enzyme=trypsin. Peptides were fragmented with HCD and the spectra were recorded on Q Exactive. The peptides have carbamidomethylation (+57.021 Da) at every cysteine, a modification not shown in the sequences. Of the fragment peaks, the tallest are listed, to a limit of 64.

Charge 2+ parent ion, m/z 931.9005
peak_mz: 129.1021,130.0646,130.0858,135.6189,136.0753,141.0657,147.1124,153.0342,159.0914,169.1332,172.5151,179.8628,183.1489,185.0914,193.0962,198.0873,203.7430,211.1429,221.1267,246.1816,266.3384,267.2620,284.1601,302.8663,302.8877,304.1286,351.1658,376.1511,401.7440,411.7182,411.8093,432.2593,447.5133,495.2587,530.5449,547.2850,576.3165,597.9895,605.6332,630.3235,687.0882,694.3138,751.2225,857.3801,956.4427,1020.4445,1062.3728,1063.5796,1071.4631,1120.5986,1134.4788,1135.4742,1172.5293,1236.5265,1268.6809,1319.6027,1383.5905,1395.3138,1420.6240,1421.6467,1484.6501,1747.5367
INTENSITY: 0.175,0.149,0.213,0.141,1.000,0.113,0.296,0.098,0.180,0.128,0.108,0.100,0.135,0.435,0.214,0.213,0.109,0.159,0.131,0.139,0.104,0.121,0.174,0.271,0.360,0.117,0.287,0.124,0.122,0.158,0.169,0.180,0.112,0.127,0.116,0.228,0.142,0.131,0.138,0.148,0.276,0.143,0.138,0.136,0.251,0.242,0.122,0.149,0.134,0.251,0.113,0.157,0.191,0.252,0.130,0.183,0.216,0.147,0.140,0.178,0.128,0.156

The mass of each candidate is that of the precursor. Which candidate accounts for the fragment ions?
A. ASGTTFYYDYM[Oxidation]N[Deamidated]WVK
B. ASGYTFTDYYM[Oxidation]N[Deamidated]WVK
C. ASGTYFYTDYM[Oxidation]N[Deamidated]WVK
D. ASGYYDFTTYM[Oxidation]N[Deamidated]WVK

Answer: B, ASGYTFTDYYM[Oxidation]N[Deamidated]WVK.

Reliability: confident
Labelled peaks:
m/z 129.1021: y1-H2O
m/z 130.0858: y1-NH3
m/z 136.0753: Y immonium
m/z 141.0657: b2-H2O
m/z 147.1124: y1
m/z 159.0914: W immonium
m/z 198.0873: b3-H2O
m/z 246.1816: y2
m/z 432.2593: y3
m/z 547.2850: y4
m/z 630.3235: y5-CH4SO
m/z 694.3138: y5
m/z 857.3801: y6
m/z 956.4427: y7-CH4SO
m/z 1020.4445: y7
m/z 1135.4742: y8
m/z 1172.5293: y9-CH4SO
m/z 1236.5265: y9
m/z 1383.5905: y10
m/z 1484.6501: y11